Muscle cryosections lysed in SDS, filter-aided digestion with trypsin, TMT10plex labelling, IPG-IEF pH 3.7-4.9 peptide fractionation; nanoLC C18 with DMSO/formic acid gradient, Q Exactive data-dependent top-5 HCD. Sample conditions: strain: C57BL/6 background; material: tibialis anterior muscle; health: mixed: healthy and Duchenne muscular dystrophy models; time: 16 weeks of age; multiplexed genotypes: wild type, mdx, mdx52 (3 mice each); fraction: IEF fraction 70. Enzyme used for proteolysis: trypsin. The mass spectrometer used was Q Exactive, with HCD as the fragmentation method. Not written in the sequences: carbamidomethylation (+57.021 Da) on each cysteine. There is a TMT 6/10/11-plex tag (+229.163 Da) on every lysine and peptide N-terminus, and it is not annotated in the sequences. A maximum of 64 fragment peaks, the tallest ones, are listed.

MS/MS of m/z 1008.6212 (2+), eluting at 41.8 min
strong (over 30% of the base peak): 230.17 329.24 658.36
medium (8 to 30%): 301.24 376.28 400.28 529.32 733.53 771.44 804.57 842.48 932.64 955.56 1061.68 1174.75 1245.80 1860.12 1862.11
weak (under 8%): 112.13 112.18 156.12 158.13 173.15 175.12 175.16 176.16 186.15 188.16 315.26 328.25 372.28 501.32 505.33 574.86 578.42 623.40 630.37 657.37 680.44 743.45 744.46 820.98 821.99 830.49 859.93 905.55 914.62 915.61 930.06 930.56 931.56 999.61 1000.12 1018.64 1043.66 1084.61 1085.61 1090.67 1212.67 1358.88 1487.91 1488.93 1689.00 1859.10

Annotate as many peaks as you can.
tag ion at 230.17, b4 at 658.36, b1 at 329.24, a1 at 301.24, b3 at 529.32, b6 at 842.48, b5 at 771.44, y1 at 376.28, b2 at 400.28, y2 at 733.53, y7 at 1245.80, y4 at 932.64, y6 at 1174.75, y5 at 1061.68, y3 at 804.57, b7 at 955.56, b8 M+1 at 1085.61, a4 at 630.37, b8 at 1084.61, a3 at 501.32, y8 at 1358.88, b9 at 1212.67, precursor-18^2 M+1 at 1000.12, y4-17 at 915.61, precursor-18^2 at 999.61, a5 at 743.45, y5-18 at 1043.66, y9 M+1 at 1488.93, y9 at 1487.91, b11^2 at 820.98, a2 at 372.28, y4-18 at 914.62, y7^2 at 623.40, y9^2 at 744.46

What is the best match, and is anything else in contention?
#1 VAEELALEQAKK - 99%

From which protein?
MICOS complex subunit Mic19 (Chchd3, Q9CRB9), residues 66 to 77.

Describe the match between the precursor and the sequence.
Theoretical m/z 1008.6190; mass error +2.1 ppm.